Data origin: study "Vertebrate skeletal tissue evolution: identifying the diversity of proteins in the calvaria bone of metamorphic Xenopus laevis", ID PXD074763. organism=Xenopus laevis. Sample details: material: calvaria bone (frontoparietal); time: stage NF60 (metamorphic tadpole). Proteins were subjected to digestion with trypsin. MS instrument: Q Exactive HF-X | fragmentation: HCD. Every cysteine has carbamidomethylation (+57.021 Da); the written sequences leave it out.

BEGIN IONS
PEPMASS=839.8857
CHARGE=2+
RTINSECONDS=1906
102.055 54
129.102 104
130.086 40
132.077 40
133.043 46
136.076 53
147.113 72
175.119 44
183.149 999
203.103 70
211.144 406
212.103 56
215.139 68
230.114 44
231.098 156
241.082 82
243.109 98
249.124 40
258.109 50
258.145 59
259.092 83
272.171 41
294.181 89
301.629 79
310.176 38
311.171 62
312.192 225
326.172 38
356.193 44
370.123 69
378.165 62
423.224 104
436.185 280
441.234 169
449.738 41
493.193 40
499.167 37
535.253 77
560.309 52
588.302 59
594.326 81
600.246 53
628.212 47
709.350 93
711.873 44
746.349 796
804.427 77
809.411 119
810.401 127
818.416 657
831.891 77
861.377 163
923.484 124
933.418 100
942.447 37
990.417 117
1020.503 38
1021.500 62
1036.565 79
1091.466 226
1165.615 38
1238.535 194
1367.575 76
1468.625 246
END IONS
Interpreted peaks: y1 +K 147.113; y3 +CE 436.185; y4 +V 535.253; y6 +PN 746.349; y7 +D 861.377; y8 +E 990.417; y9 +T 1091.466; y10 +F 1238.535; y11 +E 1367.575; y12 +T 1468.625; b2 +PI 211.144; b3 +T 312.192; b4 +E 441.234; b5 +F 588.302; b8 +TED 933.418; y1-H2O 129.102; y1-NH3 130.086; y2-H2O 258.145; b3-H2O 294.181; b4-H2O 423.224; a2 183.149; a5 560.309; internal-TE-CO 203.103; internal-PN 212.103; internal-IT 215.139; internal-TE 231.098; internal-FT 249.124; internal-PNV 311.171; internal-TEF 378.165; internal-FTED 493.193; internal-PNVCE 600.246; Imm-E 102.055; Imm-C(cam) 133.043
Proposed sequence: PITEFTEDPNVCEK, 0.99
Modifications: only the fixed ones; Chemical formula: C72H111N17O27S; Calculated mass: 1677.7556 Da; Precursor error: +0.7 ppm; Backbone bonds with an ion: 10 of 13; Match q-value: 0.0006; Precursor neutral mass: 1677.757 Da